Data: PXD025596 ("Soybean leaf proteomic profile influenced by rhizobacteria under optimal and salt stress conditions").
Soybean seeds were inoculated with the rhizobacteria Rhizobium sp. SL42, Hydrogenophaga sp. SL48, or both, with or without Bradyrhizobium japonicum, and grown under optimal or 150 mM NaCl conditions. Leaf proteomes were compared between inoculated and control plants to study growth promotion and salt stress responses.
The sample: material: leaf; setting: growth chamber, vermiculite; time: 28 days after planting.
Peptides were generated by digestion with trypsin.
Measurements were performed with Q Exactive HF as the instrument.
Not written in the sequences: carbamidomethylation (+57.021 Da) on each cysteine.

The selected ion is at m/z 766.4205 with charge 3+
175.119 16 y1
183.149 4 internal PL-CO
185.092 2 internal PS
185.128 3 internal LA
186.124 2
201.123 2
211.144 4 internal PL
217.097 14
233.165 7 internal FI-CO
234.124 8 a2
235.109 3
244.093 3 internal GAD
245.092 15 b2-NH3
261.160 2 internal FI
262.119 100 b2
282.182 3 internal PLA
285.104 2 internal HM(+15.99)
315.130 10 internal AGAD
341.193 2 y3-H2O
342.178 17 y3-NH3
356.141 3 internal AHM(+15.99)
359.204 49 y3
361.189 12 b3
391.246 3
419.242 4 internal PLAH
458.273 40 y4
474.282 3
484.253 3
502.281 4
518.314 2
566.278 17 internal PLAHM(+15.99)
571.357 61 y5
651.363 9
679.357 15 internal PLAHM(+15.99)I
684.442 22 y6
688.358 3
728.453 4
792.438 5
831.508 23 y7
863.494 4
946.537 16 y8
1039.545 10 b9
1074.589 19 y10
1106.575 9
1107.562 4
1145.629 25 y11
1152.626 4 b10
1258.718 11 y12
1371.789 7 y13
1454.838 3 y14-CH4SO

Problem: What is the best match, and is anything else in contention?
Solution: FNVPLAHM(+15.99)IIAGADFILVPSR (prob. 99%)

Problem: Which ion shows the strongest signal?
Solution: It is b2 at m/z 262.119: the first 2 residues (FN), charge 1+.

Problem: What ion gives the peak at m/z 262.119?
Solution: The signal at m/z 262.119 is annotated b2: the first 2 residues (FN), charge 1+.

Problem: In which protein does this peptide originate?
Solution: Granule-bound starch synthase 1, chloroplastic/amyloplastic (LOC100817424, I1MKC8), residues 473 to 493 (shared; other genes: 1).